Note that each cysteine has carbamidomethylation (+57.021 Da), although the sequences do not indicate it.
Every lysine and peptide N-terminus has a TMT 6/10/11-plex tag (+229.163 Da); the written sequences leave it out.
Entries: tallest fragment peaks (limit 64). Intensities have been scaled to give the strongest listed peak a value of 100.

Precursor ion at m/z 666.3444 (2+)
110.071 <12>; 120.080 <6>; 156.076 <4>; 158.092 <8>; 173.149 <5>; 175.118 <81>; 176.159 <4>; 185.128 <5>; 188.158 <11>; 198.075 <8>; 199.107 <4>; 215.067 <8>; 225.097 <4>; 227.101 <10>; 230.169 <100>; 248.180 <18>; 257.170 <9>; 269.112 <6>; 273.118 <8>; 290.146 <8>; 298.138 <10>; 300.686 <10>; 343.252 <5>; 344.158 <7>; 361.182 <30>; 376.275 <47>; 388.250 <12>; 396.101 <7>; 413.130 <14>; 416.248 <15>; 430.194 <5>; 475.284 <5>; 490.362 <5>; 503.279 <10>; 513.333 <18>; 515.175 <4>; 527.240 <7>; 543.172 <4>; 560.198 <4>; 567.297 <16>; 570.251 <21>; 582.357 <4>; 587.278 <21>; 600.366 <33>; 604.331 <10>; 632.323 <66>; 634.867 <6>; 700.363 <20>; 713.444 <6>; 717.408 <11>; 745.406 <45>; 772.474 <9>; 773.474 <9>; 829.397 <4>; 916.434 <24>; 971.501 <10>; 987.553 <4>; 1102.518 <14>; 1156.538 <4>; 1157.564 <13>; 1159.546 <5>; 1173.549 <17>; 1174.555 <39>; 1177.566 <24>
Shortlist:
1. WSEIPEADR: secure, 99%
Modifications: only the fixed ones; Elemental formula: C56[13C]4H91N14[15N]O19; Calculated monoisotopic mass: 1330.6720 Da; Mass error: +1.7 ppm; Explained intensity: 57%; Bond coverage: 7 of 8; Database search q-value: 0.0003; Source protein: Protein sidekick-2 (Sdk2, Q6V4S5); Residues: 1224-1232; Species: Mus musculus; Measured neutral mass: 1330.674 Da; Order not fixed by the main ion series: P5-E6
Peak labels:
110.071 <12> "unknown"; 120.080 <6> "unknown"; 156.076 <4> "unknown"; 158.092 <8> "y1-NH3"; 173.149 <5> "unknown"; 175.118 <81> "y1"; 176.159 <4> "unknown"; 185.128 <5> "unknown"; 188.158 <11> "unknown"; 198.075 <8> "unknown"; 199.107 <4> "int(PE-CO)"; 215.067 <8> "unknown"; 225.097 <4> "unknown"; 227.101 <10> "int(PE)"; 230.169 <100> "intact tag"; 248.180 <18> "unknown"; 257.170 <9> "unknown"; 269.112 <6> "unknown"; 273.118 <8> "y2-NH3"; 290.146 <8> "y2"; 298.138 <10> "int(PEA)"; 300.686 <10> "unknown"; 343.252 <5> "unknown"; 344.158 <7> "y3-NH3"; 361.182 <30> "y3"; 376.275 <47> "unknown"; 388.250 <12> "a1"; 396.101 <7> "unknown"; 413.130 <14> "unknown"; 416.248 <15> "b1"; 430.194 <5> "unknown"; 475.284 <5> "a2"; 490.362 <5> "unknown"; 503.279 <10> "b2"; 513.333 <18> "unknown"; 515.175 <4> "unknown"; 527.240 <7> "unknown"; 543.172 <4> "unknown"; 560.198 <4> "unknown"; 567.297 <16> "unknown"; 570.251 <21> "y5-NH3"; 582.357 <4> "unknown"; 587.278 <21> "y5"; 600.366 <33> "unknown"; 604.331 <10> "a3"; 632.323 <66> "b3"; 634.867 <6> "unknown"; 700.363 <20> "y6"; 713.444 <6> "unknown"; 717.408 <11> "a4"; 745.406 <45> "b4"; 772.474 <9> "unknown"; 773.474 <9> "unknown"; 829.397 <4> "y7"; 916.434 <24> "y8"; 971.501 <10> "b6"; 987.553 <4> "unknown"; 1102.518 <14> "unknown"; 1156.538 <4> "unknown"; 1157.564 <13> "b8"; 1159.546 <5> "unknown"; 1173.549 <17> "unknown"; 1174.555 <39> "unknown"; 1177.566 <24> "unknown"

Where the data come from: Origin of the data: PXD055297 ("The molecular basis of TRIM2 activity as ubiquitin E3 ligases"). Species in the dataset: Homo sapiens and Mus musculus. The study identifies ubiquitination substrates of the E3 ligase TRIM2 with ubiquitin-specific proximity labelling and TMT proteomics in transfected HEK293-T cells, maps TMEM106B ubiquitination sites and interactors, and profiles the full proteome of wild type versus TRIM2/TRIM3 double knockout mouse stem cell-derived neurons. Sample conditions: method: TMT isobaric labelling, high pH reversed-phase fractionation, nanoLC-MS/MS DDA; fraction: fraction 7. Proteins were cut into peptides with trypsin. Spectra were acquired by HCD fragmentation.